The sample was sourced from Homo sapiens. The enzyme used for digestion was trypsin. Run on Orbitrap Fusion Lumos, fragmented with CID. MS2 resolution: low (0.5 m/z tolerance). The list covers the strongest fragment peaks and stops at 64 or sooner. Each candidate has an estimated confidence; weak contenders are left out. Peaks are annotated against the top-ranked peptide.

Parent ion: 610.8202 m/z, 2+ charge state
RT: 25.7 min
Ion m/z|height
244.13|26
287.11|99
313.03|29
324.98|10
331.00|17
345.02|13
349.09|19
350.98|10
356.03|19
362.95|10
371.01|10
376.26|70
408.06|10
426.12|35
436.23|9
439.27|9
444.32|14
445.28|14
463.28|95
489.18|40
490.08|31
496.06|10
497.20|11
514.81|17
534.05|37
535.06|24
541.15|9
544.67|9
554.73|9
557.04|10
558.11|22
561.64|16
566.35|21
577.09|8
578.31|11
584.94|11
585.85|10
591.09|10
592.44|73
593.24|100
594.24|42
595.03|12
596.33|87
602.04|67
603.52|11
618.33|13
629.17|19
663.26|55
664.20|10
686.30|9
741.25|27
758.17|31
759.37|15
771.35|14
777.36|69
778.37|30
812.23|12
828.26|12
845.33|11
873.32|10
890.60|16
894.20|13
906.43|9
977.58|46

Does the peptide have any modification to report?
Reportable modification: yes; a TMT 6/10/11-plex tag on K9.

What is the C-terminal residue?
Lysine, i.e. K.

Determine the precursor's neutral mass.
Neutral mass: 1219.626 Da; formula: (m/z − 1.00728) × 2.

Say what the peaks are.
{"y1+": 376.26, "y2+": 463.28, "y3+": 592.44, "y4+": 663.26, "y5+": 777.36, "y6+": 890.60, "y7+": 977.58, "y7++": 489.18, "b2+": 244.13, "b3+": 331.00, "b4+": 444.32, "b5+": 558.11, "b6+": 629.17, "b7+": 758.17, "b8+": 845.33, "b3-H2O+": 313.03, "b4-H2O+": 426.12, "b5-NH3+": 541.15, "b7-NH3+": 741.25, "b8-NH3+": 828.26, "parent-H2O++": 602.04, "y4+ isotope": 664.20, "b7+ isotope": 759.37, "y5+ isotope": 778.37}

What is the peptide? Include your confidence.
1. NESLNAESK[TMT6plex] (confidence 0.99)

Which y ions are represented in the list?
y1, y2, y3, y4, y5, y6 and y7.

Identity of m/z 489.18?
The ion at m/z 489.18 is y7++, corresponding to the last 7 residues (SLNAESK), charge 2+.